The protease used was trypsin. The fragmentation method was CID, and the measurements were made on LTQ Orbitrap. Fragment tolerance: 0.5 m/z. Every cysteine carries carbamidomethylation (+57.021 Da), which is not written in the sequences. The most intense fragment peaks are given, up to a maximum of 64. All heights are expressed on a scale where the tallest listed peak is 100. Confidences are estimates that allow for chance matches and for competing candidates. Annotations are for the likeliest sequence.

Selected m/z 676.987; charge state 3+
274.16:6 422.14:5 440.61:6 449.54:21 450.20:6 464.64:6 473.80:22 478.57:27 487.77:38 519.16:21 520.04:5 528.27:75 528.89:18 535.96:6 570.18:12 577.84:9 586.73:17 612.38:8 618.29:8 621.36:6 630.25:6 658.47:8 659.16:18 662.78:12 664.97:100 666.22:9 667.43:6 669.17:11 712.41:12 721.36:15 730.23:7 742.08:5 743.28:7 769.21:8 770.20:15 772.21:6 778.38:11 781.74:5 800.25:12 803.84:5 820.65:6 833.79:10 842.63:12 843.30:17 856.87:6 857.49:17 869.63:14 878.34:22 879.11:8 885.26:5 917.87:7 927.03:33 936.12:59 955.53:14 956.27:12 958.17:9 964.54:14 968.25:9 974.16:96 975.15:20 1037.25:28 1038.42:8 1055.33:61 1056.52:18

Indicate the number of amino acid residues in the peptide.
Residue count: 18.

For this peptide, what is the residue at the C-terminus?
Lysine, i.e. K.

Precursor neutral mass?
The m/z less the proton mass (1.00728), all multiplied by 3, is 2027.939 Da.

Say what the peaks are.
mz,ion
974.16,b9+
528.27,y9++
1055.33,y9+
936.12,y16++
487.77,b9++
478.57,b9-H2O++
473.80,b5+
878.34,y15++
519.16,y9-H2O++ or y13+++
975.15,b9+ iso1
1056.52,y9+ iso1
857.49,y7+
586.73,b11++
770.20,y6+
721.36,b14-H2O++
964.54,y17++
570.18,y4+
842.63,y14++
778.38,y13++
669.17,y5+
958.17,y8+
730.23,b14++
535.96,b10++
630.25,b12++
742.08,b7+
803.84,b15++
422.14,b8++
885.26,b16++

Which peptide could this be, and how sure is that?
{"TGDAEMHTMPTSTVFYLK": "firm, 99%"}

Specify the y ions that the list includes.
y4, y5, y6, y7, y8, y9, y13, y14, y15, y16 and y17.